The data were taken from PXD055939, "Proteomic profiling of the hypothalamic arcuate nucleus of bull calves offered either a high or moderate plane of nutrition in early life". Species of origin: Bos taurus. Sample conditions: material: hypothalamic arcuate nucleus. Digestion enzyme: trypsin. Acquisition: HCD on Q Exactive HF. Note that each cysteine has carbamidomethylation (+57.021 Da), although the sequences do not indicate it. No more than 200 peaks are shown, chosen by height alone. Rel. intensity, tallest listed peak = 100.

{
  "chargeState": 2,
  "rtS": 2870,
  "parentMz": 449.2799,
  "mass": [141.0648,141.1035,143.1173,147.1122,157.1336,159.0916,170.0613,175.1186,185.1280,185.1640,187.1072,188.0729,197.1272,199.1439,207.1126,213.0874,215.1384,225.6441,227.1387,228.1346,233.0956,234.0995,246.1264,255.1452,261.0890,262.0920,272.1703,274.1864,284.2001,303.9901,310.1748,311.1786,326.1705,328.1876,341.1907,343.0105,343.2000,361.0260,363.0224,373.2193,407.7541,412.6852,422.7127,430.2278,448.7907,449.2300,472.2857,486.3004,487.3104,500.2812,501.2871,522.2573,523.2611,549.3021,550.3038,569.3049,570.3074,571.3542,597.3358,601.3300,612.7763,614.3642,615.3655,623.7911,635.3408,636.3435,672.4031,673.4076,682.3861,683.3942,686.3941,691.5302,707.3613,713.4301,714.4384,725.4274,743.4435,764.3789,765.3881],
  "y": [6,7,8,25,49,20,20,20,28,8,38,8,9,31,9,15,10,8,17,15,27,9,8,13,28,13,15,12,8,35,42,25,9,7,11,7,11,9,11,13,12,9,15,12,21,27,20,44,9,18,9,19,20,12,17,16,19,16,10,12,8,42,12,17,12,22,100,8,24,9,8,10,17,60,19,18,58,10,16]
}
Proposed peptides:
  AIVQLTPR (confident, 99%)
Modified residues: none | Monoisotopic mass: 896.5444 Da | Explained intensity: 23% | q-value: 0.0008
Peak labels:
157.1336,a2
175.1186,y1
185.1280,b2
255.1452,y2-NH3
272.1703,y2
284.2001,b3
343.2000,int. QLT
373.2193,y3
486.3004,y4
597.3358,y5-NH3
614.3642,y5
615.3655,y5 M+1
713.4301,y6
714.4384,y6 M+1